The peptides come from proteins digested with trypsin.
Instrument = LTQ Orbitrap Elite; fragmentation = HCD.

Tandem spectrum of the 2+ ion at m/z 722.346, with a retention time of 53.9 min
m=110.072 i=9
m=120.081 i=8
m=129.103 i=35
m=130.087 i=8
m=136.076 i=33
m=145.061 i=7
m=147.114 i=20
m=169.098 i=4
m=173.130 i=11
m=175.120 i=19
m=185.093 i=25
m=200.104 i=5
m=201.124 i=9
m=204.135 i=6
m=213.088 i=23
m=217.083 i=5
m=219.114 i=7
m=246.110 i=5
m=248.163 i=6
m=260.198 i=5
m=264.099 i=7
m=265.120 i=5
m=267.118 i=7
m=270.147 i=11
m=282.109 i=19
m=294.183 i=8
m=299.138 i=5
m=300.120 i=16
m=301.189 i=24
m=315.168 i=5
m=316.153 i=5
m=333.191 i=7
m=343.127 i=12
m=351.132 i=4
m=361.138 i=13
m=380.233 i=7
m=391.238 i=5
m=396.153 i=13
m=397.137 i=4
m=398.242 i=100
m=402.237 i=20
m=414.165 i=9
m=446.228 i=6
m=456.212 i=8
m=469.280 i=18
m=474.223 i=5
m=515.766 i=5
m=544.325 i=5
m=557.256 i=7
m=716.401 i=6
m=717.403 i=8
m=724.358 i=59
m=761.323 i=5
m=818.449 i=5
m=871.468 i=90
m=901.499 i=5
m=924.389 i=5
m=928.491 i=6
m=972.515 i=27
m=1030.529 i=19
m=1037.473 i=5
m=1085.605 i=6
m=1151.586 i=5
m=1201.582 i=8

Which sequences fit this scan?
* DPSNPDSYVAPPGK: confident

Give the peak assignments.
398.242 y4, 129.103 y1-H2O, 136.076 imm Y, 185.093 a2, 301.189 y3, 213.088 b2, 147.114 y1, 1030.529 y10, 282.109 b3-H2O, 469.280 y5, 300.120 b3, 396.153 b4-H2O, 414.165 b4, 130.087 y1-NH3, 380.233 y4-H2O, 204.135 y2, 515.766 y10(2+), 299.138 internal PSN, 818.449 y8, 397.137 b4-NH3, 169.098 internal AP

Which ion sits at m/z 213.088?
The peak at m/z 213.088 is b2: the first 2 residues (DP), charge 1+.